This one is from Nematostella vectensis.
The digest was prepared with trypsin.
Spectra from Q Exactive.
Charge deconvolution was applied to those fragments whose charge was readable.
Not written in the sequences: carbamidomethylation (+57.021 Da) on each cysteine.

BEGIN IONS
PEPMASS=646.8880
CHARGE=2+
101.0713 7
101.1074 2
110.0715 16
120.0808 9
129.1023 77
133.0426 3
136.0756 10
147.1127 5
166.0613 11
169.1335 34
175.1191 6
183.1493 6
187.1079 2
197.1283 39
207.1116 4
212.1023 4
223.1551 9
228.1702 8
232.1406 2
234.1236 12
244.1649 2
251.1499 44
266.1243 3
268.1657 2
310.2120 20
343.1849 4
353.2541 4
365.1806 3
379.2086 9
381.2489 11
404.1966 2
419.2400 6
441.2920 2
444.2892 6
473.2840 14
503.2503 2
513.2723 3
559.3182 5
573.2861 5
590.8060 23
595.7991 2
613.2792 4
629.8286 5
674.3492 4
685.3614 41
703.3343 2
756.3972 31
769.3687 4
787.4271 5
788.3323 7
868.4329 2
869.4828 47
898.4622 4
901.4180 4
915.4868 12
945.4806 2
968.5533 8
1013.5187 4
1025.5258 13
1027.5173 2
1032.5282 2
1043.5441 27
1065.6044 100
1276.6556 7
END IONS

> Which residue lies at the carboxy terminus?
Arginine, written R.

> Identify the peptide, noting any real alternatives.
KVPVIAPDQGLR (99%)

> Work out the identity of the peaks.
175.1191,y1
473.2840,y4
685.3614,y6
343.1849,y6 2+
756.3972,y7
869.4828,y8
968.5533,y9
1065.6044,y10
228.1702,b2
101.1074,a1
310.2120,internal PVI
381.2489,internal PVIA
101.0713,immonium Q

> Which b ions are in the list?
b2.

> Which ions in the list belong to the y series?
y1, y4, y6, y7, y8, y9 and y10.

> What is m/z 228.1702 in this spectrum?
That's b2 at m/z 228.1702, in other words the first 2 residues (KV), charge 1+.

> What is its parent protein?
Major vault protein (NEMVEDRAFT_v1g238247, A7RH80), residues 111 to 122.